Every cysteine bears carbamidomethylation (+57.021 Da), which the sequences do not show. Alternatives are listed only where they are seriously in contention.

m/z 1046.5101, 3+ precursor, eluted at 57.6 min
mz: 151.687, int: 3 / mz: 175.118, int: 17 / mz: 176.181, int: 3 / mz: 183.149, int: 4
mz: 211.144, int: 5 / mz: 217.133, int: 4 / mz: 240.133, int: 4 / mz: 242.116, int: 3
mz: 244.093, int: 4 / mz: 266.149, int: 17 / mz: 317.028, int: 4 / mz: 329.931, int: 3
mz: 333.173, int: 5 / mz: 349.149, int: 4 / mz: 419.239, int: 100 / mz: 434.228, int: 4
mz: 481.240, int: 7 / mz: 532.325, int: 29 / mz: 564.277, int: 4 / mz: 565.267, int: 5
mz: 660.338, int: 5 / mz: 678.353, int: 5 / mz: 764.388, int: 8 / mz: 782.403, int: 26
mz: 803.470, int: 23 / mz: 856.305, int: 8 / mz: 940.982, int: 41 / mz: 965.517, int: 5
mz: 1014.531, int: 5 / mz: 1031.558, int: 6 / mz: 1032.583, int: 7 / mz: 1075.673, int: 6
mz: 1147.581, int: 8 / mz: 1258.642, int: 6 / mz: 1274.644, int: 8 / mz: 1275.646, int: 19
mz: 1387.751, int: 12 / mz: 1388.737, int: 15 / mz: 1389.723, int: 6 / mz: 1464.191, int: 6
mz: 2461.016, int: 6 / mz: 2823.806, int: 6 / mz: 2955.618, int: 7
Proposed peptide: PGPTQTLSPN(deam)GENNNDIIQDNNGTIIPFR 40%; or PGPTQTLSPNGENNNDIIQDNN(deam)GTIIPFR 15%; or PGPTQTLSPNGENNN(deam)DIIQDNNGTIIPFR 10%; or PGPTQTLSPNGEN(deam)NNDIIQDNNGTIIPFR 10%
Localization is not certain.
Precursor neutral mass: 3136.508 Da
Annotated peaks under the best match: 175.118 is y1, 419.239 is y3, 532.325 is y4, 803.470 is y7, 1031.558 is y9, 1274.644 is y11, 481.240 is b5, 782.403 is b8, 1014.531 is y9-NH3, 564.277 is b6-H2O, 565.267 is b6-NH3, 764.388 is b8-H2O, 183.149 is int. IP-CO, 211.144 is int. IP, 244.093 is int. EN

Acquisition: The sample is from Homo sapiens. Proteins were digested with trypsin. The method of fragmentation was HCD.